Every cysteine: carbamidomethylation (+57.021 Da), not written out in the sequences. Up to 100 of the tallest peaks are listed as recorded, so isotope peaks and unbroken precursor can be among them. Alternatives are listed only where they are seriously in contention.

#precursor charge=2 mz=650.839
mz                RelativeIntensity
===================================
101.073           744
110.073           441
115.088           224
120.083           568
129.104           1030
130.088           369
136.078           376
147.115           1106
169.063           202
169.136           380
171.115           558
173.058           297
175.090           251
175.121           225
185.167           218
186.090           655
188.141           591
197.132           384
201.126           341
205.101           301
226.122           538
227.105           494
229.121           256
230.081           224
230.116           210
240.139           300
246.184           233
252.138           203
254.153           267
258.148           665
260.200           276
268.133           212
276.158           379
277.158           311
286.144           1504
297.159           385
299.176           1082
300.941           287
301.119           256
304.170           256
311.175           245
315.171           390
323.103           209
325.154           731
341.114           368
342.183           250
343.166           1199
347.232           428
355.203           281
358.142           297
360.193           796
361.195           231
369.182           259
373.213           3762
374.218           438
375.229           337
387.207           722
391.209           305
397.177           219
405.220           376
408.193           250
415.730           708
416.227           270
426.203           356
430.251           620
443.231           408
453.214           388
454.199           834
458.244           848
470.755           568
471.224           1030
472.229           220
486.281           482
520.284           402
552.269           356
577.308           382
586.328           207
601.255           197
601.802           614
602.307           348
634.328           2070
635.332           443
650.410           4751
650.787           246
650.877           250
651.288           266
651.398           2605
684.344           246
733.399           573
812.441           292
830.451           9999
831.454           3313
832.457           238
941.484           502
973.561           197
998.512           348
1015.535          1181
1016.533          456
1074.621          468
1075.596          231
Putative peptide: GDLGQPVGGFPEK [99%]
Chemical formula: C58H89N15O19 | Calculated monoisotopic mass: 1299.6459 Da | Share of listed intensity explained: 66% | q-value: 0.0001 | Organism: Carnobacterium maltaromaticum | Residues the ladder does not order: G1-D2
Assigned peaks:
* 147.115 = y1 +K
* 276.158 = y2 +E
* 373.213 = y3 +P
* 520.284 = y4 +F
* 577.308 = y5 +G
* 634.328 = y6 +G
* 733.399 = y7 +V
* 830.451 = y8 +P
* 415.730 = y8++
* 1015.535 = y10 +GQ
* 173.058 = b2 +GD
* 286.144 = b3 +L
* 343.166 = b4 +G
* 471.224 = b5 +Q
* 129.104 = y1-H2O
* 130.088 = y1-NH3
* 355.203 = y3-H2O
* 812.441 = y8-H2O
* 941.484 = y9-NH3
* 470.755 = y9-H2O++
* 998.512 = y10-NH3
* 268.133 = b3-H2O
* 325.154 = b4-H2O
* 453.214 = b5-H2O
* 454.199 = b5-NH3
* 258.148 = a3
* 315.171 = a4
* 443.231 = a5
* 169.136 = internal-PV-CO
* 171.115 = internal-LG
* 186.090 = internal-GQ
* 197.132 = internal-PV
* 201.126 = internal-DL-CO
* 205.101 = internal-GF
* 226.122 = internal-QP
* 227.105 = internal-PE
* 229.121 = internal-DL
* 254.153 = internal-PVG
* 299.176 = internal-LGQ
* 311.175 = internal-PVGG
* 361.195 = internal-VGGF
* 458.244 = internal-PVGGF
* 101.073 = imm. Q
* 120.083 = imm. F
* 374.218 = y3 iso1
* 472.229 = b5 iso1
* 635.332 = y6 iso1
* 831.454 = y8 iso1
* 832.457 = y8 iso2
* 1016.533 = y10 iso1

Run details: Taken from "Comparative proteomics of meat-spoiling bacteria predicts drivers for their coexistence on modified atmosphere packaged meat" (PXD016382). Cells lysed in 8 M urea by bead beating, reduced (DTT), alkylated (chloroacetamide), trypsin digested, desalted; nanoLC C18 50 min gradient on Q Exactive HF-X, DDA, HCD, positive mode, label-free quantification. Conditions of this sample: material: bacterial cells; medium: meat simulation medium; time: exponential growth phase. The sample was digested using trypsin. Acquisition: HCD on Q Exactive HF-X.